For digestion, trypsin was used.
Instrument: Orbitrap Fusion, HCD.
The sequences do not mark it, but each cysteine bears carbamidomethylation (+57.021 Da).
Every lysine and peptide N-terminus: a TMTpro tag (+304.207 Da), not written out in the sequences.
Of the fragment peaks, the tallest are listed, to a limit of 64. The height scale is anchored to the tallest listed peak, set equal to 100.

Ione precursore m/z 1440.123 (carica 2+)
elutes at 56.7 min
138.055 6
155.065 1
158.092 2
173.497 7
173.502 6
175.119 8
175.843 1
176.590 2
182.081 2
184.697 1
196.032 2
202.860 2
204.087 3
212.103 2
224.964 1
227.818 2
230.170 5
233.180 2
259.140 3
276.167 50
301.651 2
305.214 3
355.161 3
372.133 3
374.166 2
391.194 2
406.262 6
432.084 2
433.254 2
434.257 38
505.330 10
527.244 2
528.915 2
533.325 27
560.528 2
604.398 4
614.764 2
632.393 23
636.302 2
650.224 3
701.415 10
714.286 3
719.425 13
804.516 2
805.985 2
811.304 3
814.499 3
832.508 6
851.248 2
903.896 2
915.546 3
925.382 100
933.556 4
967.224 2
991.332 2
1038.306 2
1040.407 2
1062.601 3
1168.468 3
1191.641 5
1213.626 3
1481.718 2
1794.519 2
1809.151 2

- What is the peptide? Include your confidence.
  EVVSLTEECCAEGADPNCYDTR
Estimated probability: 0.99

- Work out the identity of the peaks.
  925.382 y7 | 276.167 y2 | 434.257 b1 | 533.325 b2 | 632.393 b3 | 719.425 b4 | 505.330 a2 | 701.415 b4-18 | 175.119 y1 | 406.262 a1 | 832.508 b5 | 1191.641 b8 | 604.398 a3 | 933.556 b6 | 372.133 PNC internal | 814.499 b5-18 | 1062.601 b7 | 1168.468 y10 | 915.546 b6-18 | 259.140 y2-17 | 650.224 PNCYD internal | 714.286 y5 | 305.214 whole tag | 811.304 y6-17 | 391.194 y3 | 1040.407 y8 | 374.166 y3-17 | 212.103 PN internal | 804.516 a5 | 158.092 y1-17

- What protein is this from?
  Vitamin D-binding protein (Gc, P04276), residues 66 to 87.

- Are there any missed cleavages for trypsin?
  Missed sites: 0.

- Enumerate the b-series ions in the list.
  b1, b2, b3, b4, b5, b6, b7 and b8.